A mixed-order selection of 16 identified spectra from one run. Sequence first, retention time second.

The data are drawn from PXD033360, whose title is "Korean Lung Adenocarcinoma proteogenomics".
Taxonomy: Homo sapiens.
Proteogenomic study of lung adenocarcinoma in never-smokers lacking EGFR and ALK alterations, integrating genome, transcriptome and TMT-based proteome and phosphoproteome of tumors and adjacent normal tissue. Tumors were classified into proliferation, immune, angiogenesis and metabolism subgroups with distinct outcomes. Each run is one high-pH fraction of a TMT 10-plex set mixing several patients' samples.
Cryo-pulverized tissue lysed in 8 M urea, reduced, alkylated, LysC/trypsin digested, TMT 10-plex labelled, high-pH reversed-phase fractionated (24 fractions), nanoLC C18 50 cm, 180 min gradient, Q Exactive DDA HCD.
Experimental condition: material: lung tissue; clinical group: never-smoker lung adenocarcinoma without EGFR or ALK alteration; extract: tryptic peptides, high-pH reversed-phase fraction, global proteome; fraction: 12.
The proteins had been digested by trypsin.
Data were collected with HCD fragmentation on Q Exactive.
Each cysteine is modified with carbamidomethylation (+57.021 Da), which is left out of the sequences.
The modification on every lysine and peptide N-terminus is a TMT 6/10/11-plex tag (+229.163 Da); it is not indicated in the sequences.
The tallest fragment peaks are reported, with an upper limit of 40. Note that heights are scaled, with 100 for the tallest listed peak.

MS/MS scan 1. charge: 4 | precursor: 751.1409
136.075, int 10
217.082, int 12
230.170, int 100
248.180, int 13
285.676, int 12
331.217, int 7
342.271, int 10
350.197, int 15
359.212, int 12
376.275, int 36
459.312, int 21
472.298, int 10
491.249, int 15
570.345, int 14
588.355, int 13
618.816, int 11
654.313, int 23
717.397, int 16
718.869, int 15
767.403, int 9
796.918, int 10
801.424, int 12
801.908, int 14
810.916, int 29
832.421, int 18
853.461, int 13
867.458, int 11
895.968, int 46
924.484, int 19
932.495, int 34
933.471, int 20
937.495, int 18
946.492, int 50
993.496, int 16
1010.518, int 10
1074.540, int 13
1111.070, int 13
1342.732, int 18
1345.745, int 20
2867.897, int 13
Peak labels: 376.275 y1; 331.217 b1; 491.249 b2; 654.313 b3; 993.496 b6; 618.816 b8^2+; 767.403 b11^2+; 810.916 b12^2+; 867.458 b13^2+; 895.968 b14^2+; 946.492 b15^2+; 1111.070 b18^2+; 459.312 y2-CH4SO; 588.355 y3-CH4SO; 717.397 y4-CH4SO; 832.421 y5-CH4SO; 933.471 y6-CH4SO; 801.908 b12-H2O^2+; 937.495 b15-H2O^2+; 136.075 imm Y; 230.170 intact tag
Likeliest peptide: TCYPLESRPSLSLGTITDEEM(ox)K (90%)
Elution time: 129.7 minutes

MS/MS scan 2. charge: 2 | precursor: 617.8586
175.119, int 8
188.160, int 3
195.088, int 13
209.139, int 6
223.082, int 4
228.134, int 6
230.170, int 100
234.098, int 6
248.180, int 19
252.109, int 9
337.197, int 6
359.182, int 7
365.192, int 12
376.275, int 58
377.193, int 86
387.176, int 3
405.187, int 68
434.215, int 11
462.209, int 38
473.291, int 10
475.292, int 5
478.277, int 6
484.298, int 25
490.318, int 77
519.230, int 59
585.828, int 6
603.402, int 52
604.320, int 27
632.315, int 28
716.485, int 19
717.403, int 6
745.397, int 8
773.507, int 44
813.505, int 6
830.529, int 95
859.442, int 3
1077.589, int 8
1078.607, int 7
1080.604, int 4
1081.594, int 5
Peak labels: 175.119 y1; 519.230 y4; 632.315 y5; 745.397 y6; 490.318 b2; 603.402 b3; 716.485 b4; 230.170 intact tag
Likeliest peptide: LFIIPCSR (85%)
Elution time: 92.5 minutes

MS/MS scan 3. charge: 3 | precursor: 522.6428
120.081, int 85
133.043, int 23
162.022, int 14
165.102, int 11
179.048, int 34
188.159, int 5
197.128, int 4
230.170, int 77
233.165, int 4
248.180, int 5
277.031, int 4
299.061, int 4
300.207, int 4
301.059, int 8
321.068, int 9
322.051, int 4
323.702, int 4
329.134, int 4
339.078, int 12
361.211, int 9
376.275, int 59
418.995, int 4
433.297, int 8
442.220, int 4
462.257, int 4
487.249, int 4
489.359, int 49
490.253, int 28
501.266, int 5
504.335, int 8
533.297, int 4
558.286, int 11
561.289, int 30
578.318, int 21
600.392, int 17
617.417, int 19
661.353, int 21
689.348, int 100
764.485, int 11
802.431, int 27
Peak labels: 376.275 y1; 489.359 y2; 617.417 y3; 764.485 y4; 361.211 b1; 490.253 b2; 561.289 b3; 689.348 b4; 802.431 b5; 600.392 y3-NH3; 462.257 a2; 533.297 a3; 661.353 a4; 120.081 imm F; 230.170 intact tag
Likeliest peptide: MEAQLFQLK (99%)
Elution time: 151.1 minutes

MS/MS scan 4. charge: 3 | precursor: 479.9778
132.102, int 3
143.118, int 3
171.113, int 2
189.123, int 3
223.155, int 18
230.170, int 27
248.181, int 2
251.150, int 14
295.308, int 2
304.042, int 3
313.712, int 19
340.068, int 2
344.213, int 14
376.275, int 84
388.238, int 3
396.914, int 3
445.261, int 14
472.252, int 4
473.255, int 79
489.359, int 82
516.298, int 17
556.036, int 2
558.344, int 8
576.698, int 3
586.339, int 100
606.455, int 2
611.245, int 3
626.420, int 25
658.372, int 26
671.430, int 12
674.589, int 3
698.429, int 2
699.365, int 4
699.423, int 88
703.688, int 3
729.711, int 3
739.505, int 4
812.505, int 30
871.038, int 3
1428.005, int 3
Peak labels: 376.275 y1; 489.359 y2; 626.420 y3; 313.712 y3^2+; 739.505 y4; 344.213 b1; 473.255 b2; 586.339 b3; 699.423 b4; 812.505 b5; 445.261 a2; 558.344 a3; 671.430 a4; 223.155 int(LH-CO); 251.150 int(LH); 230.170 intact tag
Likeliest peptide: NELLLHLK (99%)
Elution time: 127.0 minutes

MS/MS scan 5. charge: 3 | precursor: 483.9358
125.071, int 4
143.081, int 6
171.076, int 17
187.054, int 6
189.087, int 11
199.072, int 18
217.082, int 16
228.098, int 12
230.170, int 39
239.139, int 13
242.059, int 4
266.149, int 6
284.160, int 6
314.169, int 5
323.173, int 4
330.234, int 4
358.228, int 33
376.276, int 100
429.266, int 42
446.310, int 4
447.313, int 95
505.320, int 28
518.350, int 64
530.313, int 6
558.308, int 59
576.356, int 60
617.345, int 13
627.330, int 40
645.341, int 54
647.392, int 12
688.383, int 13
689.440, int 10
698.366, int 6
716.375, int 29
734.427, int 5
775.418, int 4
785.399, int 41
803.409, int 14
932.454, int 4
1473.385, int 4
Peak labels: 376.276 y1; 447.313 y2; 518.350 y3; 647.392 y4; 734.427 y5; 358.228 b1; 429.266 b2; 558.308 b3; 645.341 b4; 716.375 b5; 803.409 b6; 932.454 b7; 627.330 b4-H2O; 698.366 b5-H2O; 785.399 b6-H2O; 330.234 a1; 530.313 a3; 617.345 a4; 688.383 a5; 775.418 a6; 143.081 int(AA); 189.087 int(ES-CO); 199.072 int(ES-H2O); 217.082 int(ES); 230.170 intact tag
Likeliest peptide: QAESASEAAK (99%)
Elution time: 62.1 minutes

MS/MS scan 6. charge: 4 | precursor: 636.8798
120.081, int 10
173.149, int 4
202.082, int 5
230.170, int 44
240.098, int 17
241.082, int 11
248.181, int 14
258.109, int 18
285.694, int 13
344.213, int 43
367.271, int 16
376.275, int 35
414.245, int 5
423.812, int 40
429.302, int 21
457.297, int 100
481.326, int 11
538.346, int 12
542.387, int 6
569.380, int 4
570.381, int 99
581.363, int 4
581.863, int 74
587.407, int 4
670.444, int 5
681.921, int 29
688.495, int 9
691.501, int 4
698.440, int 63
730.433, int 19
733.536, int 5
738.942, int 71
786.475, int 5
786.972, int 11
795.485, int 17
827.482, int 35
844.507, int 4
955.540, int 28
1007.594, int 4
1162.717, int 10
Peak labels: 376.275 y1; 733.536 y2; 367.271 y2^2+; 423.812 y3^2+; 481.326 y4^2+; 538.346 y5^2+; 1162.717 y6; 581.863 y6^2+; 681.921 y8^2+; 738.942 y9^2+; 795.485 y10^2+; 344.213 b1; 457.297 b2; 570.381 b3; 698.440 b4; 827.482 b5; 955.540 b6; 730.433 y9-NH3^2+; 786.475 y10-H2O^2+; 786.972 y10-NH3^2+; 429.302 a2; 542.387 a3; 670.444 a4; 202.082 int(NS); 240.098 int(QE-H2O); 258.109 int(QE); 230.170 intact tag
Likeliest peptide: NLLQEQLNSLSNDIKK (99%)
Elution time: 153.6 minutes

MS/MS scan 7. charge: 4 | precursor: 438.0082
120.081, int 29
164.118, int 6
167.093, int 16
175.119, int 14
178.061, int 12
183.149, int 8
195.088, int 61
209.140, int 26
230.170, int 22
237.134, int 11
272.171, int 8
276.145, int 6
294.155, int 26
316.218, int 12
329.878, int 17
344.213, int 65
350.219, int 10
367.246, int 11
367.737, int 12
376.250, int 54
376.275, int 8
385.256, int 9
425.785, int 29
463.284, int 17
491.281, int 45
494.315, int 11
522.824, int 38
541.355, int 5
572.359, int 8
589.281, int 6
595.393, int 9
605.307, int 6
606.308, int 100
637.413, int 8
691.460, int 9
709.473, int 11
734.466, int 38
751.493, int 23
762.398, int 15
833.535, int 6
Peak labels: 175.119 y1; 272.171 y2; 385.256 y3; 541.355 y4; 751.493 y6; 376.250 y6^2+; 425.785 y7^2+; 494.315 y8^2+; 329.878 y8^3+; 522.824 y9^2+; 572.359 y10^2+; 344.213 b1; 491.281 b2; 606.308 b3; 762.398 b5; 367.246 y3-H2O; 637.413 y5-NH3; 734.466 y6-NH3; 367.737 y6-NH3^2+; 833.535 y7-NH3; 589.281 b3-NH3; 316.218 a1; 463.284 a2; 167.093 int(GH-CO); 195.088 int(GH); 209.140 int(HV-CO); 237.134 int(HV); 294.155 int(VGH); 120.081 imm F; 230.170 intact tag
Likeliest peptide: NFDVGHVPIRLPR (99%)
Elution time: 120.7 minutes

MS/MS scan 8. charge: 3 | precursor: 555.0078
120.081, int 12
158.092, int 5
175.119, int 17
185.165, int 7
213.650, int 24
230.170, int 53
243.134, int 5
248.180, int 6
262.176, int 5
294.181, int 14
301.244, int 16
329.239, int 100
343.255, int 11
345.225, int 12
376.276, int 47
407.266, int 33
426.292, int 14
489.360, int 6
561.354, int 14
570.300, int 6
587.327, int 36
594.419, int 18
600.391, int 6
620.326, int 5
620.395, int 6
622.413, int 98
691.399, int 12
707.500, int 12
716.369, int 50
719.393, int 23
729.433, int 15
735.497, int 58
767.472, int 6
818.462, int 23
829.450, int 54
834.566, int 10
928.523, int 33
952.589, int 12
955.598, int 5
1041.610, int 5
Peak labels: 175.119 y1; 345.225 y3; 587.327 y5; 716.369 y6; 829.450 y7; 928.523 y8; 1041.610 y9; 329.239 b1; 426.292 b2; 622.413 b4; 735.497 b5; 834.566 b6; 158.092 y1-NH3; 570.300 y5-NH3; 301.244 a1; 594.419 a4; 707.500 a5; 243.134 int(LE); 294.181 int(PPV); 407.266 int(PPVI); 230.170 intact tag
Likeliest peptide: VPPVIVLENQGLR (99%)
Elution time: 150.7 minutes

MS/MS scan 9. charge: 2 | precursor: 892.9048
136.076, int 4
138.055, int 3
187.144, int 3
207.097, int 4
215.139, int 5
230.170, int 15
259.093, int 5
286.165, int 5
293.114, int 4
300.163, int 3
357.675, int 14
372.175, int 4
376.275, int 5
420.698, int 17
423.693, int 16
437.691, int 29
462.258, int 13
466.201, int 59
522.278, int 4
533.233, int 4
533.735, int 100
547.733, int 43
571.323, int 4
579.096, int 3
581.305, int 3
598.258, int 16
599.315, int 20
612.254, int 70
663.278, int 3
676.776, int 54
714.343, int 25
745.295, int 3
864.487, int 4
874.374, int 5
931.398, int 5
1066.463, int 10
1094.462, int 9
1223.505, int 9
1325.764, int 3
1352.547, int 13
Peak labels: 207.097 y2; 462.258 b2; 599.315 b3; 714.343 b4; 874.374 b5; 931.398 b6; 466.201 b6^2+; 1094.462 b7; 547.733 b7^2+; 1223.505 b8; 612.254 b8^2+; 1352.547 b9; 676.776 b9^2+; 581.305 b3-H2O; 571.323 a3; 1066.463 a7; 187.144 int(LT-CO); 215.139 int(LT); 259.093 int(EE); 293.114 int(YE); 372.175 int(EEL); 136.076 imm Y; 230.170 intact tag
Likeliest peptide: MTHDCGYEELLTS (99%)
Elution time: 129.8 minutes

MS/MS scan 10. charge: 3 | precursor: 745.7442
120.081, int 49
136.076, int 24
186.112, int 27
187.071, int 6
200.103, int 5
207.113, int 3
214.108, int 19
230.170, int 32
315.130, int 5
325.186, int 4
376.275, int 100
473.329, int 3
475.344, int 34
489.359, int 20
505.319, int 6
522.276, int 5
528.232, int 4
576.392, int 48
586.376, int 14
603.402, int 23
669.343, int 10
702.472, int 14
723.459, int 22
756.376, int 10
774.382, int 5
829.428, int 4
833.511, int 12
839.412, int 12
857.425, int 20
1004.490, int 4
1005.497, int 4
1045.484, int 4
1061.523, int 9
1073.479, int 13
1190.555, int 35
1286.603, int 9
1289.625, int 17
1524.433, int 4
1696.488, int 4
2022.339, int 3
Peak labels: 376.275 y1; 475.344 y2; 603.402 y3; 702.472 y4; 833.511 y5; 522.276 b2; 669.343 b3; 756.376 b4; 857.425 b5; 1004.490 b6; 1190.555 b8; 1289.625 b9; 586.376 y3-NH3; 839.412 b5-H2O; 829.428 a5; 187.071 int(GE); 120.081 imm F; 136.076 imm Y; 230.170 intact tag; 1005.497 b6 isotope
Likeliest peptide: EYFSTFGEVLMVQVK (99%)
Elution time: 169.6 minutes

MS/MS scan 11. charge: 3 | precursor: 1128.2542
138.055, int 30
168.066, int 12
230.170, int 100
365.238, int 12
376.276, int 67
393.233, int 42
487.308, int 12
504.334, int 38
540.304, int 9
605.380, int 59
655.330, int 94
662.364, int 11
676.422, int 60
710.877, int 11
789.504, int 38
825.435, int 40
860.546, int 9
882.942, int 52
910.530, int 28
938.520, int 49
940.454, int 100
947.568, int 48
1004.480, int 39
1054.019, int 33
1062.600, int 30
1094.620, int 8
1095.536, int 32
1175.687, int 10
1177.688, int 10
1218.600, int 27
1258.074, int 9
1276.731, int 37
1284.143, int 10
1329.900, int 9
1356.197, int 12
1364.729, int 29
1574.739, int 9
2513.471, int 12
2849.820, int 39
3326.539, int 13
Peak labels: 376.276 y1; 504.334 y2; 605.380 y3; 676.422 y4; 789.504 y5; 860.546 y6; 947.568 y7; 1062.600 y8; 1175.687 y9; 1276.731 y10; 1364.729 y23^2+; 393.233 b1; 540.304 b2; 655.330 b3; 825.435 b5; 938.520 b6; 710.877 b10^2+; 882.942 b13^2+; 940.454 b14^2+; 1004.480 b15^2+; 1054.019 b16^2+; 1218.600 b19^2+; 487.308 y2-NH3; 1356.197 y23-NH3^2+; 1095.536 b17-H2O^2+; 365.238 a1; 910.530 a6; 230.170 intact tag
Likeliest peptide: YFDLGLPNRDQTDDQVTIDSALATQK (99%)
Elution time: 155.0 minutes

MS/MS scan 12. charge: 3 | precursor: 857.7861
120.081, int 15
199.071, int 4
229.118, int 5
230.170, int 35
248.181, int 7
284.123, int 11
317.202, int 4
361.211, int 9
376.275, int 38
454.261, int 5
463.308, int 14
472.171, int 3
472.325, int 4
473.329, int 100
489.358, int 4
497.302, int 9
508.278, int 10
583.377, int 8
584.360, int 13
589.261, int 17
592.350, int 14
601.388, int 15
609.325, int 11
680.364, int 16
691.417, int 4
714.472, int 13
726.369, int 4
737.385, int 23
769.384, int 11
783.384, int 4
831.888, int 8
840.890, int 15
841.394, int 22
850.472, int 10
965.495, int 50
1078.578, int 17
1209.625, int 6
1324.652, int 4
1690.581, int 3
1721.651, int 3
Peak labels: 376.275 y1; 473.329 y2; 601.388 y3; 714.472 y4; 361.211 b1; 508.278 b2; 609.325 b3; 680.364 b4; 737.385 b5; 850.472 b6; 965.495 b7; 1078.578 b8; 1209.625 b9; 1324.652 b10; 583.377 y3-H2O; 584.360 y3-NH3; 229.118 int(ID); 120.081 imm F; 230.170 intact tag
Likeliest peptide: MFTAGIDLMDM(ox)ASDILQPK (90%)
Elution time: 166.1 minutes

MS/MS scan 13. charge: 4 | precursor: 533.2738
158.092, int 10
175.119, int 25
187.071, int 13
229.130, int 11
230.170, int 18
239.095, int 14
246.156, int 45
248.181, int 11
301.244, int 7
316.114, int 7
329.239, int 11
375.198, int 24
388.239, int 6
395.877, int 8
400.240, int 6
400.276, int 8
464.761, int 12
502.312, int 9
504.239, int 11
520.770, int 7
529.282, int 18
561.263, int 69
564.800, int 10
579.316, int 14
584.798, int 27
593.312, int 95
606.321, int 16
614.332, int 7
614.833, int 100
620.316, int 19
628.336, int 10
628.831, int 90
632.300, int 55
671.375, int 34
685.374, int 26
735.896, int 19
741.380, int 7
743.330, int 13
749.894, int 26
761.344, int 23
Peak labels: 175.119 y1; 246.156 y2; 375.198 y3; 504.239 y4; 561.263 y5; 632.300 y6; 761.344 y7; 400.240 b4^2+; 464.761 b5^2+; 529.282 b6^2+; 564.800 b7^2+; 593.312 b8^2+; 395.877 b8^3+; 628.831 b9^2+; 685.374 b10^2+; 749.894 b11^2+; 158.092 y1-NH3; 229.130 y2-NH3; 743.330 y7-H2O; 520.770 b6-NH3^2+; 584.798 b8-NH3^2+; 620.316 b9-NH3^2+; 741.380 b11-NH3^2+; 187.071 int(GE); 316.114 int(GEE); 230.170 intact tag
Likeliest peptide: RRQEEEAGALEAGEEAR (99%)
Elution time: 63.0 minutes

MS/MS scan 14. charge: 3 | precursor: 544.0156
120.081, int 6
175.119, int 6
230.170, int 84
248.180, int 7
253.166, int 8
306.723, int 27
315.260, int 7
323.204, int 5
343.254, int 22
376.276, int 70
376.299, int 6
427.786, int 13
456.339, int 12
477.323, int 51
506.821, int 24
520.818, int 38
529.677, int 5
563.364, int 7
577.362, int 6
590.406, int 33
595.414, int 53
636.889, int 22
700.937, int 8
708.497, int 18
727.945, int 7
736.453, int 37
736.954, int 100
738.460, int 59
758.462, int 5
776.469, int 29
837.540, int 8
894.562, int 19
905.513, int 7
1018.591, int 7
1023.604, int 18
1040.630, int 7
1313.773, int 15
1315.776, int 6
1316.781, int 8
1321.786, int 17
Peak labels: 376.276 y1; 477.323 y2; 590.406 y3; 776.469 y5; 905.513 y6; 1018.591 y7; 343.254 b1; 456.339 b2; 306.723 b3^2+; 427.786 b5^2+; 1040.630 b7; 520.818 b7^2+; 577.362 b8^2+; 758.462 y5-H2O; 595.414 b3-NH3; 708.497 b4-NH3; 837.540 b5-NH3; 894.562 b6-NH3; 1023.604 b7-NH3; 315.260 a1; 230.170 intact tag
Likeliest peptide: LLRLEGELTK (99%)
Elution time: 132.5 minutes

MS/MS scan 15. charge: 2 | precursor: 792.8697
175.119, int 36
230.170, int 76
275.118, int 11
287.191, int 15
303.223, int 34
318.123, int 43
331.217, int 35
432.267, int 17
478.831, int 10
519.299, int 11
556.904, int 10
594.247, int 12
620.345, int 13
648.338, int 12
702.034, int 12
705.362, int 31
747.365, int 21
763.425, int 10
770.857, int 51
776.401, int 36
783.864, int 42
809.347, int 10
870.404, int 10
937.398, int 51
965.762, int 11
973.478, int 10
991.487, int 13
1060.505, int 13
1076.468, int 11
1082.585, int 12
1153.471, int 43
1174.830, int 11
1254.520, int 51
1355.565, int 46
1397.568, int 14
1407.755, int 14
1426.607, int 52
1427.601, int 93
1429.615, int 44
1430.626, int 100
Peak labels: 175.119 y1; 594.247 y4; 809.347 y6; 937.398 y8; 1153.471 y10; 1254.520 y11; 331.217 b1; 432.267 b2; 519.299 b3; 648.338 b4; 705.362 b5; 776.401 b6; 991.487 b8; 318.123 y2-NH3; 973.478 b8-H2O; 303.223 a1; 620.345 a4; 783.864 prec-H2O^2+; 230.170 intact tag
Likeliest peptide: TTSEGATNCVCR (99%)
Elution time: 58.8 minutes

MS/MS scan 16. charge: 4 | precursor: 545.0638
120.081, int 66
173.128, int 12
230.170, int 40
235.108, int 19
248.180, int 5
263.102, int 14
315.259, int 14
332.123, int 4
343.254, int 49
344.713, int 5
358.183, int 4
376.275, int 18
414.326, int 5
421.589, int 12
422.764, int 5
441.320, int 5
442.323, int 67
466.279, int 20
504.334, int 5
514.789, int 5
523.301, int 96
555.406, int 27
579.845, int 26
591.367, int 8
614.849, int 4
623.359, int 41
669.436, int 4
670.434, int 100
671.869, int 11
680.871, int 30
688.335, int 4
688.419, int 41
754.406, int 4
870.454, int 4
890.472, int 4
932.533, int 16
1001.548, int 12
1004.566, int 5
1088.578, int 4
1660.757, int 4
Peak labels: 376.275 y1; 504.334 y2; 591.367 y3; 688.419 y4; 344.713 y4^2+; 422.764 y5^2+; 466.279 y6^2+; 523.301 y7^2+; 579.845 y8^2+; 623.359 y9^2+; 680.871 y10^2+; 754.406 y11^2+; 343.254 b1; 442.323 b2; 555.406 b3; 670.434 b4; 932.533 b6; 514.789 y7-NH3^2+; 614.849 y9-NH3^2+; 671.869 y10-H2O^2+; 1001.548 b7-H2O; 315.259 a1; 414.326 a2; 235.108 int(DF-CO); 263.102 int(DF); 358.183 int(NSR); 120.081 imm F; 230.170 intact tag
Likeliest peptide: IVIDFDSINSRPSQK (99%)
Elution time: 138.4 minutes